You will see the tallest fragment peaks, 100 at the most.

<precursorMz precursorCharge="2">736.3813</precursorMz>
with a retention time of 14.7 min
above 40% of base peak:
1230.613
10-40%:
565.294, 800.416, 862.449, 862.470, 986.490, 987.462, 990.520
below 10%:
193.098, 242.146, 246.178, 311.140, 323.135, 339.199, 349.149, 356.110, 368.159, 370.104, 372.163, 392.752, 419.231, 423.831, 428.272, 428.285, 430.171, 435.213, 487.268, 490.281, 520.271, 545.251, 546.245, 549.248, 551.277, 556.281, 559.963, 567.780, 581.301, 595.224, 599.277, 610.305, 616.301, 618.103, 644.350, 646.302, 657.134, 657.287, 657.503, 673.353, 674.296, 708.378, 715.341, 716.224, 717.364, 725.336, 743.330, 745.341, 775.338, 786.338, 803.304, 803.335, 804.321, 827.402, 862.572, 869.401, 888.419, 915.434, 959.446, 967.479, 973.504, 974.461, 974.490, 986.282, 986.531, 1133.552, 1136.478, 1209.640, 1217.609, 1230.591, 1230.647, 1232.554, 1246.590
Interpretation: (+57.02)-ALPFWNEEIAPK [tentative]
Fragment matches:
m/z 242.146: b2
m/z 339.199: b3
m/z 428.285: y4
m/z 430.171: int WNE
m/z 545.251: int PFWN
m/z 800.416: y7
m/z 803.335: int PFWNEE
m/z 915.434: b7
m/z 986.490: y8
m/z 1133.552: y9
m/z 1230.613: y10

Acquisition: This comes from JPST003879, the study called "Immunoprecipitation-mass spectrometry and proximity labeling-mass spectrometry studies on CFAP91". Source species: Mus musculus. The sample: method: nanoLC-MS/MS, timsTOF Pro. Proteolytic enzyme: trypsin.